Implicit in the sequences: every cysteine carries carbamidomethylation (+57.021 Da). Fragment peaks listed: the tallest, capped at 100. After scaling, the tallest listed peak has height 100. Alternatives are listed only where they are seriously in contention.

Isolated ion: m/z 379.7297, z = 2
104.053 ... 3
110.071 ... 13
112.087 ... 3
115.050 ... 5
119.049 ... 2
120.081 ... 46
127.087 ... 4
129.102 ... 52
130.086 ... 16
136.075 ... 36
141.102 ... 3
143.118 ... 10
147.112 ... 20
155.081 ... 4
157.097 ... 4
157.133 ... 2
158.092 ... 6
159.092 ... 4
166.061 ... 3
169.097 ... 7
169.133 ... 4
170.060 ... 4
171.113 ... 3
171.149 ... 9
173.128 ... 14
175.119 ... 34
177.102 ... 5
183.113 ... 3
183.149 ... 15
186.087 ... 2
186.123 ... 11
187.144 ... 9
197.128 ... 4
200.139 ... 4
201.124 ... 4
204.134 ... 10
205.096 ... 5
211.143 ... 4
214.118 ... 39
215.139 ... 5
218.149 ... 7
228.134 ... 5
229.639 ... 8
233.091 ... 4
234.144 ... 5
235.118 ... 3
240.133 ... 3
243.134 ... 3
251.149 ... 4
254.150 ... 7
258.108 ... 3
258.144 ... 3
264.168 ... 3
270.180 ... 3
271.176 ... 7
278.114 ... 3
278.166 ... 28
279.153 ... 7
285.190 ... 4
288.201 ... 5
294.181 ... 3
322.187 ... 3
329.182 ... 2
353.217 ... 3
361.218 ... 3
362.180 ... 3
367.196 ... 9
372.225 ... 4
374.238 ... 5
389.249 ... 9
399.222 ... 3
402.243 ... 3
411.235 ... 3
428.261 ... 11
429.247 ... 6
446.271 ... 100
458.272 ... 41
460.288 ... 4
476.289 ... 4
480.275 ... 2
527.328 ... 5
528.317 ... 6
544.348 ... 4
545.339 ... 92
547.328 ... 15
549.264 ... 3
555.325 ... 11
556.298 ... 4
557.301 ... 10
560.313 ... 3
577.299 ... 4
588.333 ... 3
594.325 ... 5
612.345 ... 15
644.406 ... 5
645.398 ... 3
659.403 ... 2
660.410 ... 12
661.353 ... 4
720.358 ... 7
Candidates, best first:
* GGVVGTLR, 99%
Modified residues: none; Formula: C32H59N11O10; Precursor error: +0.3 ppm; Bonds covered: 6 of 7; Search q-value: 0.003; Observed mass: 757.445 Da; Stretches of unproven order: none
Ion assignments:
112.087 Imm-R-NH3
115.050 b(2)
158.092 y(1)-NH3
175.119 y(1)
186.123 a(3)
214.118 b(3)
240.133 internal VGT-H2O
258.144 internal VGT
264.168 y(5)-H2O(2+)
271.176 y(2)-NH3
288.201 y(2)
372.225 y(3)-NH3
389.249 y(3)
428.261 y(4)-H2O
429.247 y(4)-NH3
446.271 y(4)
527.328 y(5)-H2O
528.317 y(5)-NH3
545.339 y(5)
644.406 y(6)

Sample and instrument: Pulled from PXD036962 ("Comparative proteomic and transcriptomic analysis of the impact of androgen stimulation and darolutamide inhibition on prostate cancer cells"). Sample origin: Homo sapiens. Recorded for this sample: strain: VCaP; material: prostate cancer cell line. The digesting enzyme was trypsin. Acquisition: HCD on Q Exactive Plus.